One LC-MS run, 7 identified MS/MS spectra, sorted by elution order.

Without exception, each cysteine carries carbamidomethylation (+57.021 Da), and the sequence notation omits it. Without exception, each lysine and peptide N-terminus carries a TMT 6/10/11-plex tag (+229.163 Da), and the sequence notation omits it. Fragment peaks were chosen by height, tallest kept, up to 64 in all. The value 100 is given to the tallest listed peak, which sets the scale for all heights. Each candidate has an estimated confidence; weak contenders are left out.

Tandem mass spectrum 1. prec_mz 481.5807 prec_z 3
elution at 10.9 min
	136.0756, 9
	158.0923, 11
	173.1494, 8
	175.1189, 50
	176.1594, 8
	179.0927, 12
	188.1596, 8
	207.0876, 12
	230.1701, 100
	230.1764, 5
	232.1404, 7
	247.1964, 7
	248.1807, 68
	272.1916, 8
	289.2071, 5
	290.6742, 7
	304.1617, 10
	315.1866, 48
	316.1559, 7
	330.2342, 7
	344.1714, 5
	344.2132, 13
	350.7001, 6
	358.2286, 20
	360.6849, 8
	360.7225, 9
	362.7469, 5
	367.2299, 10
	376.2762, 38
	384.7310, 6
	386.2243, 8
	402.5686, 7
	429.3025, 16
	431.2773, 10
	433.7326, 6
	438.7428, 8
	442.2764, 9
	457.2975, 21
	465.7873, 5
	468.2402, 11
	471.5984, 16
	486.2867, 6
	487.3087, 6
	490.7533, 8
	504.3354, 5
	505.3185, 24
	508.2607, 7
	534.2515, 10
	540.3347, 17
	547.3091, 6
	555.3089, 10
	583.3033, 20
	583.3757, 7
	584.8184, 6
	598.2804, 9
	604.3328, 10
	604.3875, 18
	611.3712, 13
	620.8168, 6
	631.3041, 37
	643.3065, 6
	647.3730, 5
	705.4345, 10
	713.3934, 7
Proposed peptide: NIM[+15.9949]AHPTEER
Match probability: 99%
PTMs: oxidation on M3
Bonds covered: 7 of 9
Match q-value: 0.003
Order not fixed by the main ion series: A4-H5, T7-E8
Peaks accounted for: y1 +R = 175.12 | y2 +E = 304.16 | y4 +TE = 534.25 | y5 +P = 631.30 | y5++ = 316.16 | b1 +N = 344.21 | b2 +I = 457.30 | b3 +M[+15.9949] = 604.33 | y1-NH3 = 158.09 | b3-CH4SO = 540.33 | b4-CH4SO = 611.37 | a2 = 429.30 | tag ion = 230.17

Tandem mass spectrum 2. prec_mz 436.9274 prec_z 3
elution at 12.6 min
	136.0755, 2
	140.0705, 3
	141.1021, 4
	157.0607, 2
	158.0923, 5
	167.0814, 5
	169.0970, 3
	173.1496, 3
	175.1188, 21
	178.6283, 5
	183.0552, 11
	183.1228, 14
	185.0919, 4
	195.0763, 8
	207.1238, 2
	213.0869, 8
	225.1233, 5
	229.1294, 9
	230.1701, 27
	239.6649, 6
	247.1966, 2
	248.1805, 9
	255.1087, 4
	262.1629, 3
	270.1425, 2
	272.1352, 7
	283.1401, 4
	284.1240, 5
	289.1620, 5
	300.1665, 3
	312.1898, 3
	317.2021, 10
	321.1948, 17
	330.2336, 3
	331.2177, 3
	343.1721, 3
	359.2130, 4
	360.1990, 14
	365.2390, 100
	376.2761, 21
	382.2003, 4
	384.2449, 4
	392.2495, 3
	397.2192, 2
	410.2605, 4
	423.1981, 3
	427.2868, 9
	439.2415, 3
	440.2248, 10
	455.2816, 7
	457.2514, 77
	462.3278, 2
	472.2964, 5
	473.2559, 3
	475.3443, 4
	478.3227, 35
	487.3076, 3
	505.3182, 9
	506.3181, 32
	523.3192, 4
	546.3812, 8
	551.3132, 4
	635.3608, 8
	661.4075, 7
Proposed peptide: SPHPDAVK
Match probability: 90%
PTMs: only the fixed ones
Bonds covered: 6 of 7
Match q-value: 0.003
Order not fixed by the main ion series: P2-H3
Peaks accounted for: y1 +K = 376.28 | y2 +V = 475.34 | y3 +A = 546.38 | y4 +D = 661.41 | b1 +S = 317.20 | b3 +PH = 551.31 | b5++ +PD = 382.20 | a3 = 523.32 | tag ion = 230.17

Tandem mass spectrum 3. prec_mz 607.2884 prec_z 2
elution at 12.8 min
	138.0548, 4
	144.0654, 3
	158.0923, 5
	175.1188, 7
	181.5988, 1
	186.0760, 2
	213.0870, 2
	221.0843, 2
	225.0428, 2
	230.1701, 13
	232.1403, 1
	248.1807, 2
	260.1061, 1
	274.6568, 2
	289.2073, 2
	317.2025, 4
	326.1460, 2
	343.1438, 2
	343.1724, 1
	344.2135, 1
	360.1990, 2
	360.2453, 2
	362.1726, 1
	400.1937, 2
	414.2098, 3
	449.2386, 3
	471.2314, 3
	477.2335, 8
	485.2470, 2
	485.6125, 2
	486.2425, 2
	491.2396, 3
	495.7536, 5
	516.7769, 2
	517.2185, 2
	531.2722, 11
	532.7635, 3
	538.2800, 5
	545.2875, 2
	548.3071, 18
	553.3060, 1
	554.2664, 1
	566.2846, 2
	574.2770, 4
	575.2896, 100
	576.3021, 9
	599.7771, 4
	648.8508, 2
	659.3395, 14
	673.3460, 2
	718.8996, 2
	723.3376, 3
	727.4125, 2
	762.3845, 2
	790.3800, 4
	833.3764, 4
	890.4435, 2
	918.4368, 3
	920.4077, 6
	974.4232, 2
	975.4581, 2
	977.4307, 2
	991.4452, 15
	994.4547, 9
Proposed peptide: SCVM[+15.9949]MQGR
Match probability: 99%
PTMs: oxidation on M4
Bonds covered: 7 of 7
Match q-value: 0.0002
Order not fixed by the main ion series: none
Peaks accounted for: y1 +R = 175.12 | y2 +G = 232.14 | y3 +Q = 360.20 | y4 +M = 491.24 | b1 +S = 317.20 | b2 +C = 477.23 | b3 +V = 576.30 | b4 +M[+15.9949] = 723.34 | y1-NH3 = 158.09 | y3-NH3 = 343.17 | y5-CH4SO = 574.28 | y6-CH4SO = 673.35 | y7-CH4SO = 833.38 | b4-CH4SO = 659.34 | b5-CH4SO = 790.38 | b6-CH4SO = 918.44 | b7-CH4SO = 975.46 | a1 = 289.21 | a2 = 449.24 | a3 = 548.31 | prec-CH4SO++ = 575.29 | tag ion = 230.17

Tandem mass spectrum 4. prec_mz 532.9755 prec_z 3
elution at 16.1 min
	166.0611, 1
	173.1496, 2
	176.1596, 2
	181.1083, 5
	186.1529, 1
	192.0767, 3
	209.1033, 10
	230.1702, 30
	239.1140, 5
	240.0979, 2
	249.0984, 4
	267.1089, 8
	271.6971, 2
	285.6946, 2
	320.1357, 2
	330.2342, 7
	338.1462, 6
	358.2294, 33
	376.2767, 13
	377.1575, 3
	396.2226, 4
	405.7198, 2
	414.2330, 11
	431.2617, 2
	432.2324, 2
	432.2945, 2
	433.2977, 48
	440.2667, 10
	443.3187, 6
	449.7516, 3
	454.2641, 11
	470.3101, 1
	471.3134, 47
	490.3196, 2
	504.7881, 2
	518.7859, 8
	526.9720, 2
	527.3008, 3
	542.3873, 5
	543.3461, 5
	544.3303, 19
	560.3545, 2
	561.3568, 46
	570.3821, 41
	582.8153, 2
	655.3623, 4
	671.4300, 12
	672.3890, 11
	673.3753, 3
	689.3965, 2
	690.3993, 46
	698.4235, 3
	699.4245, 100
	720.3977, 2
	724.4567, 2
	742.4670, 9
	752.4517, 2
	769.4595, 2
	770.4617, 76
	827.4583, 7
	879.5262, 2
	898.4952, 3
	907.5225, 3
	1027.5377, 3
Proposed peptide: QLVEAHEQGK
Match probability: 99%
PTMs: only the fixed ones
Bonds covered: 9 of 9
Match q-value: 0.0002
Order not fixed by the main ion series: none
Peaks accounted for: y1 +K = 376.28 | y2 +G = 433.30 | y3 +Q = 561.36 | y4 +E = 690.40 | y5 +H = 827.46 | y5++ = 414.23 | y6 +A = 898.50 | y6++ = 449.75 | y7 +E = 1027.54 | b1 +Q = 358.23 | b2 +L = 471.31 | b3 +V = 570.38 | b4 +E = 699.42 | b5 +A = 770.46 | b6 +H = 907.52 | b6++ = 454.26 | b7++ +E = 518.79 | b8++ +Q = 582.82 | y3-H2O = 543.35 | y3-NH3 = 544.33 | y4-H2O = 672.39 | y4-NH3 = 673.38 | y5-NH3++ = 405.72 | b5-H2O = 752.45 | a1 = 330.23 | a2 = 443.32 | a3 = 542.39 | a4 = 671.43 | a5 = 742.47 | a6 = 879.53 | prec-H2O+++ = 526.97 | prec-NH3+++ = 527.30 | int AH-CO = 181.11 | int AH = 209.10 | int HE-CO = 239.11 | int HE-H2O = 249.10 | int HE = 267.11 | int EAH-H2O = 320.14 | int EAH = 338.15 | tag ion = 230.17

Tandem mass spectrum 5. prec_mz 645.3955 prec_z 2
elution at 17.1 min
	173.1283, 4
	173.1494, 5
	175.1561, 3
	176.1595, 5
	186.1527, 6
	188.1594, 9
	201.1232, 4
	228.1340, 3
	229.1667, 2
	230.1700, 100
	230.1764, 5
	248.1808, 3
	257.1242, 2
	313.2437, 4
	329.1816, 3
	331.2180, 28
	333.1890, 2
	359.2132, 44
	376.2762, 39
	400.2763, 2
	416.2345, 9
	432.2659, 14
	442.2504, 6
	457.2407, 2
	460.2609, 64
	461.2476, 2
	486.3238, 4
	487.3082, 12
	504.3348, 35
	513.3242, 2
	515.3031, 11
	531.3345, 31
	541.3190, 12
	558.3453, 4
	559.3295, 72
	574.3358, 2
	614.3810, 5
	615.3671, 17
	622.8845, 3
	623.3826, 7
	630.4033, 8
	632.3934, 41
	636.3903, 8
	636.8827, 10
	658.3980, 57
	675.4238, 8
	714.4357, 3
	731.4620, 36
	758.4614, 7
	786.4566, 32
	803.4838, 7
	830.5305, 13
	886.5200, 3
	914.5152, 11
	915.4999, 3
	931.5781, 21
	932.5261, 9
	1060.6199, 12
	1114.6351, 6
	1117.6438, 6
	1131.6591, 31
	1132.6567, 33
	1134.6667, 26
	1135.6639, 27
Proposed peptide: ETVVQQK
Match probability: 99%
PTMs: only the fixed ones
Bonds covered: 6 of 6
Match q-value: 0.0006
Order not fixed by the main ion series: none
Peaks accounted for: y1 +K = 376.28 | y2 +Q = 504.33 | y3 +Q = 632.39 | y4 +V = 731.46 | y5 +V = 830.53 | y6 +T = 931.58 | b1 +E = 359.21 | b2 +T = 460.26 | b3 +V = 559.33 | b4 +V = 658.40 | b5 +Q = 786.46 | b6 +Q = 914.52 | y2-H2O = 486.32 | y2-NH3 = 487.31 | y3-H2O = 614.38 | y3-NH3 = 615.37 | y4-NH3 = 714.44 | b2-H2O = 442.25 | b3-H2O = 541.32 | a1 = 331.22 | a2 = 432.27 | a3 = 531.33 | a4 = 630.40 | a5 = 758.46 | a6 = 886.52 | prec-H2O++ = 636.39 | prec-NH3++ = 636.88 | int TV-CO = 173.13 | int TV = 201.12 | int VQ = 228.13 | int QQ = 257.12 | tag ion = 230.17

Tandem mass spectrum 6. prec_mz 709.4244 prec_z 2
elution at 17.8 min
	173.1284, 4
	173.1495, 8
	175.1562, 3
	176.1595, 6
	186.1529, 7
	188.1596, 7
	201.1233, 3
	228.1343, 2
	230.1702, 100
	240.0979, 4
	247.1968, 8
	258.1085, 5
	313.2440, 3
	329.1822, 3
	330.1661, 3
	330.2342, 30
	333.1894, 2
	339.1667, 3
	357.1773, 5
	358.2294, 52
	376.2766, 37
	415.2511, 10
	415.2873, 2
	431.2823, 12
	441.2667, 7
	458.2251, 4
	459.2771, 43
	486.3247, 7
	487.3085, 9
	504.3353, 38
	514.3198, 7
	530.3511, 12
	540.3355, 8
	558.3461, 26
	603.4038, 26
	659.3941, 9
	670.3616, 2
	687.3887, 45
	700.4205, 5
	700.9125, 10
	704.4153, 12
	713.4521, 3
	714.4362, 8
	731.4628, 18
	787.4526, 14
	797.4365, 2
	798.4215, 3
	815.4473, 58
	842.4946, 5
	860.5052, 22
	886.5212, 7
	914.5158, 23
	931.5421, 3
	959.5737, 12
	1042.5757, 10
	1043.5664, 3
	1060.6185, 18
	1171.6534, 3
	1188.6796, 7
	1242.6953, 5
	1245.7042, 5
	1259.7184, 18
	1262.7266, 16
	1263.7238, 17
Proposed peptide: QTVEQVQK
Match probability: 99%
PTMs: only the fixed ones
Bonds covered: 7 of 7
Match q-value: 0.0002
Order not fixed by the main ion series: none
Peaks accounted for: y1 +K = 376.28 | y2 +Q = 504.34 | y3 +V = 603.40 | y4 +Q = 731.46 | y5 +E = 860.51 | y6 +V = 959.57 | y7 +T = 1060.62 | b1 +Q = 358.23 | b2 +T = 459.28 | b3 +V = 558.35 | b4 +E = 687.39 | b5 +Q = 815.45 | b6 +V = 914.52 | b7 +Q = 1042.58 | y2-H2O = 486.32 | y2-NH3 = 487.31 | y4-H2O = 713.45 | y4-NH3 = 714.44 | y5-H2O = 842.49 | b2-H2O = 441.27 | b3-H2O = 540.34 | b4-NH3 = 670.36 | b5-H2O = 797.44 | b5-NH3 = 798.42 | a1 = 330.23 | a2 = 431.28 | a3 = 530.35 | a4 = 659.39 | a5 = 787.45 | a6 = 886.52 | prec-H2O++ = 700.42 | prec-NH3++ = 700.91 | int TV-CO = 173.13 | int TV = 201.12 | int QV = 228.13 | int EQ-H2O = 240.10 | int EQ = 258.11 | int TVE = 330.17 | int VEQ-H2O = 339.17 | int VEQ = 357.18 | int TVEQ = 458.23 | tag ion = 230.17

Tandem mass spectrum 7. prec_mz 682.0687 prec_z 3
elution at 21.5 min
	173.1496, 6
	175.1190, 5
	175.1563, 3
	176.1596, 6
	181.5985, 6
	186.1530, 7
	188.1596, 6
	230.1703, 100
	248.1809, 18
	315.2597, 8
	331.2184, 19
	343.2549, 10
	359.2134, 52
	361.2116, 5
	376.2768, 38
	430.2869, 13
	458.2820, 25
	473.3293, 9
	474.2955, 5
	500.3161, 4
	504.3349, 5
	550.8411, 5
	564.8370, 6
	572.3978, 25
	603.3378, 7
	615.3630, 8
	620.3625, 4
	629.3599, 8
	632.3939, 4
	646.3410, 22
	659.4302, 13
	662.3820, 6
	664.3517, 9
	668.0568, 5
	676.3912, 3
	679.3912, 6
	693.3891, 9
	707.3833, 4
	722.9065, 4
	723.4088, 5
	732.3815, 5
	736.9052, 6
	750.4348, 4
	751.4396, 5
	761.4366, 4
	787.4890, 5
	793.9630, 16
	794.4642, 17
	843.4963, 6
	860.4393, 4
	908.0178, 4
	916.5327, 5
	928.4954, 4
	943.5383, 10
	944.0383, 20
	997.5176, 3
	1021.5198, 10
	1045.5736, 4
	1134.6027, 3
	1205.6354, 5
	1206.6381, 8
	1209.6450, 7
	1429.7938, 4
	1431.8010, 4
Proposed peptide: EVPSKEEQSPVK
Match probability: 99%
PTMs: only the fixed ones
Bonds covered: 8 of 11
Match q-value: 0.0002
Order not fixed by the main ion series: P3-K5, P10-V11
Peaks accounted for: y1 +K = 376.28 | y3 +PV = 572.40 | y4 +S = 659.43 | y5 +Q = 787.49 | y6 +E = 916.53 | y7 +E = 1045.57 | y10++ +PSK = 793.96 | y11++ +V = 843.50 | b1 +E = 359.21 | b2 +V = 458.28 | b5++ +PSK = 500.32 | b6++ +E = 564.84 | b7++ +E = 629.36 | b8++ +Q = 693.39 | b9++ +S = 736.91 | a1 = 331.22 | a2 = 430.29 | prec-NH3+++ = 676.39 | int PSKEEQ = 928.50 | tag ion = 230.17 | y10++ isotope = 794.46

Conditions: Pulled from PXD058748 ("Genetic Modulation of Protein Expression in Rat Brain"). The origin of the sample is Rattus norvegicus. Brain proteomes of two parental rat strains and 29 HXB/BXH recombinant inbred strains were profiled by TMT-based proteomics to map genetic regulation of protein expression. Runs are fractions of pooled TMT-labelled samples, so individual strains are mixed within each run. The sample: material: whole brain. Enzymatic digestion was performed using trypsin. Spectra from Orbitrap Fusion, fragmentation method HCD.